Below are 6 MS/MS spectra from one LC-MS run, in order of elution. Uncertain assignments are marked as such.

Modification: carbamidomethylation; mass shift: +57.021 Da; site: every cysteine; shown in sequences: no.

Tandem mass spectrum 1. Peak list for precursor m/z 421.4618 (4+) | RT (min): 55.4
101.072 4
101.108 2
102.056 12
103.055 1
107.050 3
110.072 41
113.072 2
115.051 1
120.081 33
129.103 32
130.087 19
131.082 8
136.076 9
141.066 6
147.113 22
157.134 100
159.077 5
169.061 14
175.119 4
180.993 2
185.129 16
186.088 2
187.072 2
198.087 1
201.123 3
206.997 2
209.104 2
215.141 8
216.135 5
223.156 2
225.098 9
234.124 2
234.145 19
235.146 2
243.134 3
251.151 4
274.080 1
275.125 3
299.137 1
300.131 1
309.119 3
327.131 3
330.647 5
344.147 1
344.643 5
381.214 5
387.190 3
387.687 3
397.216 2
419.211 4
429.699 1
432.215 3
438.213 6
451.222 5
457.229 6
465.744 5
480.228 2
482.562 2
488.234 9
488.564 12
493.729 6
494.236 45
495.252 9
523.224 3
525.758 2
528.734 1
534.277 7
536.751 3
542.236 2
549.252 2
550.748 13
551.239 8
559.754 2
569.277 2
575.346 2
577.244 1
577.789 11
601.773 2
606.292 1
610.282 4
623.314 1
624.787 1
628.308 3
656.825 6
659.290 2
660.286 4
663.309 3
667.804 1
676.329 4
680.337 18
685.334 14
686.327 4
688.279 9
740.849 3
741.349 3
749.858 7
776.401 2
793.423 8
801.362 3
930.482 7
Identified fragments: 147.113 -> y_1, 234.145 -> y_2, 381.214 -> y_3, 495.252 -> y_4, 623.314 -> y_5, 680.337 -> y_6, 793.423 -> y_7, 397.216 -> y_7^2+, 930.482 -> y_8, 465.744 -> y_8^2+, 534.277 -> y_9^2+, 577.789 -> y_10^2+, 628.308 -> y_11^2+, 419.211 -> y_11^3+, 656.825 -> y_12^2+, 685.334 -> y_13^2+, 457.229 -> y_13^3+, 749.858 -> y_14^2+, 185.129 -> b_2, 129.103 -> y_1-H2O, 130.087 -> y_1-NH3, 216.135 -> y_2-H2O, 606.292 -> y_5-NH3, 663.309 -> y_6-NH3, 776.401 -> y_7-NH3, 525.758 -> y_9-NH3^2+, 569.277 -> y_10-NH3^2+, 676.329 -> y_13-H2O^2+, 740.849 -> y_14-H2O^2+, 741.349 -> y_14-NH3^2+, 157.134 -> a_2, 115.051 -> internal GG, 131.082 -> internal GT-CO, 141.066 -> internal GT-H2O, 159.077 -> internal GT, 186.088 -> internal GQ, 187.072 -> internal Q(deam)G, 215.141 -> internal IQ(deam)-CO, 223.156 -> internal HL-CO, 225.098 -> internal SH, 243.134 -> internal IQ(deam), 251.151 -> internal HL, 275.125 -> internal HH, 300.131 -> internal GQN, 101.072 -> Imm-Q, 101.108 -> Imm-K, 110.072 -> Imm-H, 120.081 -> Imm-F
Proposed peptide: AIQ(deam)GGTSHHLGQNFSK (0.98)
Calculated mass: 1681.8172 Da | Share of listed intensity explained: 66% | From protein: Bifunctional glutamate/proline--tRNA ligase (EPRS1, P07814) | Protein's organism: Homo sapiens

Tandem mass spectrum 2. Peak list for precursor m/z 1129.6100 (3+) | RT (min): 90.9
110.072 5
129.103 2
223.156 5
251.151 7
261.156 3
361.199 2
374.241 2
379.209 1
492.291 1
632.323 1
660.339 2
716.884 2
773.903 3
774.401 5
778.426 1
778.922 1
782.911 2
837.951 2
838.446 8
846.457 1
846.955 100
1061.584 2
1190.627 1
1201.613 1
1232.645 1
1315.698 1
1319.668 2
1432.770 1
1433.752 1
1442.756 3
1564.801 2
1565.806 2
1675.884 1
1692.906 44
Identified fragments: 261.156 -> y_2, 374.241 -> y_3, 632.323 -> y_5, 1201.613 -> y_10, 1442.756 -> y_12, 778.426 -> y_13^2+, 1692.906 -> y_14, 846.955 -> y_14^2+, 129.103 -> y_1-H2O, 1675.884 -> y_14-NH3, 837.951 -> y_14-H2O^2+, 838.446 -> y_14-NH3^2+, 223.156 -> internal HL-CO, 251.151 -> internal HL, 379.209 -> internal HLQ, 492.291 -> internal HLQL, 110.072 -> Imm-H, 778.922 -> y_13^2+ isotope
Proposed peptide: (carb)-N(deam)ASRDNKKTRIIPRHLQLAIRNDEELNK (0.45) / (carb)-NASRDN(deam)KKTRIIPRHLQLAIRNDEELNK (0.35) / (carb)-NASRDNKKTRIIPRHLQLAIRNDEELNK picked at isotope +1 (0.10)
From protein: Histone H2A type 1-A (H2AC1, Q96QV6) | Protein's organism: Homo sapiens

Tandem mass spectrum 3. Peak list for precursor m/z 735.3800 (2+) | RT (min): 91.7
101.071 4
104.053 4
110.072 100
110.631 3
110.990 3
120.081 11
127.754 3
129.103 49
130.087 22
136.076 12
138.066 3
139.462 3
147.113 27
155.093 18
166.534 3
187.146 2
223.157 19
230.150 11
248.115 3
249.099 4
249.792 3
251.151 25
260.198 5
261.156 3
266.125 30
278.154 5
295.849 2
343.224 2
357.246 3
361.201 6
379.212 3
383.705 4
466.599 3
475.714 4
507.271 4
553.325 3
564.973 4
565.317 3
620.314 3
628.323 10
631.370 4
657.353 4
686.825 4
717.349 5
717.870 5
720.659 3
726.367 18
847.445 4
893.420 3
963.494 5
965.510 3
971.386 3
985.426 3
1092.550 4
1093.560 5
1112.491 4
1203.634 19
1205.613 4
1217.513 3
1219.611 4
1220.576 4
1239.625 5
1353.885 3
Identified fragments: 147.113 -> y_1, 260.198 -> y_2, 1203.634 -> y_10, 266.125 -> b_2, 379.212 -> b_3, 507.271 -> b_4, 129.103 -> y_1-H2O, 130.087 -> y_1-NH3, 657.353 -> y_11-H2O^2+, 248.115 -> b_2-H2O, 249.099 -> b_2-NH3, 361.201 -> b_3-H2O, 726.367 -> precursor-NH3^2+, 101.071 -> Imm-Q, 104.053 -> Imm-M, 110.072 -> Imm-H
Proposed peptide: HQLQVQMENTLK picked at isotope +1 (0.85)
Calculated mass: 1467.7504 Da | Share of listed intensity explained: 55% | From protein: Early endosome antigen 1 (EEA1, Q15075) | Protein's organism: Homo sapiens

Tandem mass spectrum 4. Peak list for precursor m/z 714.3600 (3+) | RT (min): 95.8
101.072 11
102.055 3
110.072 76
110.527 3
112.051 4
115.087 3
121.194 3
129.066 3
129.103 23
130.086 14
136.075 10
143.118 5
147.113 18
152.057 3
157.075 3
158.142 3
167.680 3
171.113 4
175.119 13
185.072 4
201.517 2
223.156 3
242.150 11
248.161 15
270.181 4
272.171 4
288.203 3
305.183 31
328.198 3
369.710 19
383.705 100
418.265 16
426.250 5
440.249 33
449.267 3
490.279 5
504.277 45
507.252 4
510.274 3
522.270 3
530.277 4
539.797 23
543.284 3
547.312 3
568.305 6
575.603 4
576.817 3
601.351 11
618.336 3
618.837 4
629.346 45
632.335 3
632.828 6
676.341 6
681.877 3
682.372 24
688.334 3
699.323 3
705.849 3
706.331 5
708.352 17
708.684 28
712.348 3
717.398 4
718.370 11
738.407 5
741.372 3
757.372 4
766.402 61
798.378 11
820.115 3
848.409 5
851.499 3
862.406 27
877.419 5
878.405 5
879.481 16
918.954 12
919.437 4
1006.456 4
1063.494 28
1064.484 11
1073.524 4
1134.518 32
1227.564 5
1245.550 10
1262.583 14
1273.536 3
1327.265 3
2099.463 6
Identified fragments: 147.113 -> y_1, 248.161 -> y_2, 305.183 -> y_3, 418.265 -> y_4, 718.370 -> y_7, 878.405 -> y_8, 1006.456 -> y_9, 1063.494 -> y_10, 1134.518 -> y_11, 1262.583 -> y_12, 688.334 -> y_13^2+, 530.277 -> b_4, 629.346 -> b_5, 766.402 -> b_6, 383.705 -> b_6^2+, 879.481 -> b_7, 440.249 -> b_7^2+, 504.277 -> b_8^2+, 539.797 -> b_9^2+, 568.305 -> b_10^2+, 632.335 -> b_11^2+, 712.348 -> b_12^2+, 798.378 -> b_14^2+, 862.406 -> b_15^2+, 918.954 -> b_16^2+, 129.103 -> y_1-H2O, 130.086 -> y_1-NH3, 1245.550 -> y_12-NH3, 601.351 -> a_5, 738.407 -> a_6, 851.499 -> a_7, 708.352 -> precursor-H2O^3+, 708.684 -> precursor-NH3^3+, 129.066 -> internal AG, 143.118 -> internal IG-CO, 171.113 -> internal IG, 242.150 -> internal IQ, 101.072 -> Imm-Q, 102.055 -> Imm-E, 110.072 -> Imm-H
Proposed peptide: MREIVHIQAGQCGN(deam)QIGTK (0.45) / MREIVHIQAGQCGNQ(deam)IGTK (0.45)
The doubt is over which residue is modified.
From protein: Tubulin beta-6 chain (TUBB6, Q9BUF5) | Protein's organism: Homo sapiens

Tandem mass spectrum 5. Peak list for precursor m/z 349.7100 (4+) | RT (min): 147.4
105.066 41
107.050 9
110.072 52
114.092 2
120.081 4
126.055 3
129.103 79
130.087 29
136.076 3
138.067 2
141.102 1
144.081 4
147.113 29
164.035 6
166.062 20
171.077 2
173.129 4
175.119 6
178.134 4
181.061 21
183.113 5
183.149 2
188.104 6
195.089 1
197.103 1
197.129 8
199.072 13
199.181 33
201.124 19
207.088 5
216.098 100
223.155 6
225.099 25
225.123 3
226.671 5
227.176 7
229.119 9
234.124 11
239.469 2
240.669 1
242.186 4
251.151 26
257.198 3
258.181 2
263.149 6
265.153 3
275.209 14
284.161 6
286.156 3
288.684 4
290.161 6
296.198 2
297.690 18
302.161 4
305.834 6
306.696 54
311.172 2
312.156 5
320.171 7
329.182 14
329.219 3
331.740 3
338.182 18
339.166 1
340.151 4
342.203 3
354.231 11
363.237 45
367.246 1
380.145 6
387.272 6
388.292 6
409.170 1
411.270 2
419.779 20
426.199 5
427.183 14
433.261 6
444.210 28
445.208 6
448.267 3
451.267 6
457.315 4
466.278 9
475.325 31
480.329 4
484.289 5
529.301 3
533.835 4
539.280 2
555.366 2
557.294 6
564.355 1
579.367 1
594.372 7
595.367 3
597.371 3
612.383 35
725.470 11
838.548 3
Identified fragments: 147.113 -> y_1, 275.209 -> y_2, 388.292 -> y_3, 475.325 -> y_4, 612.383 -> y_5, 306.696 -> y_5^2+, 725.470 -> y_6, 363.237 -> y_6^2+, 838.548 -> y_7, 419.779 -> y_7^2+, 533.835 -> y_9^2+, 216.098 -> b_2, 329.182 -> b_3, 444.210 -> b_4, 557.294 -> b_5, 129.103 -> y_1-H2O, 130.087 -> y_1-NH3, 257.198 -> y_2-H2O, 258.181 -> y_2-NH3, 457.315 -> y_4-H2O, 594.372 -> y_5-H2O, 297.690 -> y_5-H2O^2+, 354.231 -> y_6-H2O^2+, 411.270 -> y_7-NH3^2+, 199.072 -> b_2-NH3, 311.172 -> b_3-H2O, 312.156 -> b_3-NH3, 426.199 -> b_4-H2O, 427.183 -> b_4-NH3, 539.280 -> b_5-H2O, 188.104 -> a_2, 529.301 -> a_5, 173.129 -> internal SL-CO, 183.113 -> internal SL-H2O, 197.103 -> internal HS-CO, 199.181 -> internal II-CO, 201.124 -> internal SL, 207.088 -> internal HS-H2O, 223.155 -> internal IH-CO, 225.099 -> internal HS, 227.176 -> internal II, 229.119 -> internal LD, 242.186 -> internal LK, 251.151 -> internal IH, 320.171 -> internal IHS-H2O, 329.219 -> internal SLK, 338.182 -> internal IHS, 342.203 -> internal LDI, 451.267 -> internal IIHS, 466.278 -> internal HSLK, 110.072 -> Imm-H
Proposed peptide: SQLDIIIHSLKK picked at isotope +1 (0.90)
Calculated mass: 1393.8293 Da | Share of listed intensity explained: 77% | From protein: X-ray repair cross-complementing protein 5 (XRCC5, P13010) | Protein's organism: Homo sapiens

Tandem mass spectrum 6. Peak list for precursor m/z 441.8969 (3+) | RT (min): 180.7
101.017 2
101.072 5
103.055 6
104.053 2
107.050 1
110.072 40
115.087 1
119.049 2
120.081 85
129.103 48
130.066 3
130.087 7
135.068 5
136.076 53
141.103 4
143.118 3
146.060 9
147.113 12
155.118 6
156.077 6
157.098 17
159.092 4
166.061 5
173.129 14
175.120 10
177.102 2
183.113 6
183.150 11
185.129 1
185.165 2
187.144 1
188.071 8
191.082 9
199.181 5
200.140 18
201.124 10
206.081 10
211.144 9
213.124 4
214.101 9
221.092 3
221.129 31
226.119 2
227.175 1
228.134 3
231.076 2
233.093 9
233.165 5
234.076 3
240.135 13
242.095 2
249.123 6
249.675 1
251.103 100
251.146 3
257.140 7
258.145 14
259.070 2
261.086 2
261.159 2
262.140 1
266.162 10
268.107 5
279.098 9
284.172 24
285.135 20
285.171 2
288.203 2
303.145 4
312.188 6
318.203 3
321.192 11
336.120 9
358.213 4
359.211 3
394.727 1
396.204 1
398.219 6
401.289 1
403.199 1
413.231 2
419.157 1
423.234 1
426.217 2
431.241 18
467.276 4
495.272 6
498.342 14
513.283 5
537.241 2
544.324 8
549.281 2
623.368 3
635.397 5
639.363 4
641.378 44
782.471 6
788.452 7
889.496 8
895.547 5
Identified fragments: 147.113 -> y_1, 284.172 -> y_2, 431.241 -> y_3, 544.324 -> y_4, 641.378 -> y_5, 321.192 -> y_5^2+, 788.452 -> y_6, 394.727 -> y_6^2+, 889.496 -> y_7, 279.098 -> b_2, 336.120 -> b_3, 129.103 -> y_1-H2O, 130.087 -> y_1-NH3, 266.162 -> y_2-H2O, 413.231 -> y_3-H2O, 261.086 -> b_2-H2O, 251.103 -> a_2, 157.098 -> internal GV, 173.129 -> internal VT-CO, 183.113 -> internal VT-H2O, 183.150 -> internal PI-CO, 201.124 -> internal VT, 211.144 -> internal PI, 221.092 -> internal YG, 221.129 -> internal TF-CO, 233.165 -> internal IF-CO, 240.135 -> internal GVT-H2O, 249.123 -> internal TF, 257.140 -> internal FH-CO, 258.145 -> internal GVT, 261.159 -> internal IF, 285.135 -> internal FH, 358.213 -> internal FPI, 398.219 -> internal IFH, 495.272 -> internal PIFH, 110.072 -> Imm-H, 120.081 -> Imm-F, 136.076 -> Imm-Y
Proposed peptide: N(deam)YGVTFPIFHK (0.99)
Calculated mass: 1322.6659 Da | Share of listed intensity explained: 73% | From protein: Probable glutathione peroxidase 8 (GPX8, Q8TED1) | Protein's organism: Homo sapiens

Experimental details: The analysed material came from Homo sapiens. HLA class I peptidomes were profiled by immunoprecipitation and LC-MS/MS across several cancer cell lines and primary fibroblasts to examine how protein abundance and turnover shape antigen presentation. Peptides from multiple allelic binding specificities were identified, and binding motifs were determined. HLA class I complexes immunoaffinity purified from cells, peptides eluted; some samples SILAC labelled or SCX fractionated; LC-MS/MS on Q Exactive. Conditions of this sample: material: cells; extract: HLA class I bound peptides (immunoprecipitation); fraction: SCX fraction 3. The peptide ions were fragmented by HCD.